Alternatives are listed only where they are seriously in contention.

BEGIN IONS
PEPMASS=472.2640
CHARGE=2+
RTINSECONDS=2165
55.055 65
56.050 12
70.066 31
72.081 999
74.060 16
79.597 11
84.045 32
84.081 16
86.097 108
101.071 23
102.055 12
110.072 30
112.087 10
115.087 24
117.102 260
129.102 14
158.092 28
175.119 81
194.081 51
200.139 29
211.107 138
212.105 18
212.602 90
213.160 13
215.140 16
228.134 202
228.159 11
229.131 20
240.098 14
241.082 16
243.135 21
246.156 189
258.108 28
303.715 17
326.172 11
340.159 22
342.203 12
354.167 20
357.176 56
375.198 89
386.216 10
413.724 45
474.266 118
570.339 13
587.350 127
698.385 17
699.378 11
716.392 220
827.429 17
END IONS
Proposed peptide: VQEIVEAR
Probability: 99%
Modifications: none | Calculated monoisotopic mass: 942.5134 Da | Error: +0.0 ppm | Matched intensity: 77% | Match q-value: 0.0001 | Residues the ladder does not order: V1-Q2
Peaks accounted for: 72.081 (imm. V); 84.045 (imm. E-18); 86.097 (imm. L/I); 101.071 (imm. Q); 102.055 (imm. E); 112.087 (imm. R-17); 158.092 (y1-17); 175.119 (y1); 200.139 (a2); 211.107 (b2-17); 213.160 (internal IV); 215.140 (internal EI-28); 228.134 (b2); 229.131 (y2-17); 240.098 (internal QE-18); 243.135 (internal EI); 246.156 (y2); 258.108 (internal QE); 342.203 (internal EIV); 357.176 (b3); 375.198 (y3); 413.724 (y7-18^2); 474.266 (y4); 587.350 (y5); 716.392 (y6); 827.429 (y7-17)

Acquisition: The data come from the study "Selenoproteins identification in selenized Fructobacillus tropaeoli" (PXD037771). The sample was obtained from Fructobacillus tropaeoli. Recorded for this sample: strain: CRL 2034; material: cell-free extract; medium: MRSf; time: 24 h growth; extract: size-exclusion chromatography selenium peak fraction, trypsin digest. The proteins had been digested by trypsin. Instrument used: Q Exactive HF. Fragmentation used: HCD.